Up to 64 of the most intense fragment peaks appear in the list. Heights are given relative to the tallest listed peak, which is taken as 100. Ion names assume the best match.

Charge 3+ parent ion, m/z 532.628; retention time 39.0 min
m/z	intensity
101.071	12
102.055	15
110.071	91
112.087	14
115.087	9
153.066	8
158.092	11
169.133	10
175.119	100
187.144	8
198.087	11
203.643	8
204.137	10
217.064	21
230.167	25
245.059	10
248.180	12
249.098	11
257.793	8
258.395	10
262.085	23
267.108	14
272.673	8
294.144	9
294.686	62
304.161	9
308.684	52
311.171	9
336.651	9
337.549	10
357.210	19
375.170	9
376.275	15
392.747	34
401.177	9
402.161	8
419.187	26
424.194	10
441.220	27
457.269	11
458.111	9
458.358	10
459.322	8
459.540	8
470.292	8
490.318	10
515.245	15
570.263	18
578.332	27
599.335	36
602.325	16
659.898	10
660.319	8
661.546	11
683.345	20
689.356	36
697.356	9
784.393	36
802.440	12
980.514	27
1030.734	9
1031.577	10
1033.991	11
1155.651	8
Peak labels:
y1+ +R 175.12
y2+ +E 304.16
y3+ +H 441.22
y4+ +E 570.26
y5+ +L 683.35
y6+ +T 784.39
y8+ +PV 980.51
b3++ +(+229.16)-RTE 308.68
b4++ +P 357.21
b6++ +VT 457.27
b8+ +LE 1155.65
b8++ 578.33
y1-NH3+ 158.09
y3-NH3+ 424.19
b2-NH3+ 470.29
b3-NH3+ 599.34
a2+ 459.32
int EH-H2O 249.10
int EH 267.11
immonium E 102.06
immonium H 110.07
immonium R-NH3 112.09
Best candidate: (+229.16)-RTEPVTLEHER
Estimated confidence: 0.99
PTMs: a TMT 6/10/11-plex tag on the N-terminus; Chemical formula: C65[13C]4H115N20[15N]O22; Species: Mus musculus; Observed mass: 1594.862 Da; Stretches of unproven order: R1-E3

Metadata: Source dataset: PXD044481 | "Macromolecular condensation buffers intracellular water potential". The sample material stems from Mus musculus. Lysis in urea, Lys-C/trypsin digestion, TMT10plex labelling, pooled, basic pH reverse-phase fractionation into 18 fractions, nanoLC-MS/MS on Q Exactive Plus, data-dependent acquisition. Sample conditions: material: primary lung fibroblasts; tmt channels: control, hypoosmotic, hyperosmotic, low temperature, high temperature (duplicates) mixed in one run. The protease here was trypsin. Acquired with HCD fragmentation.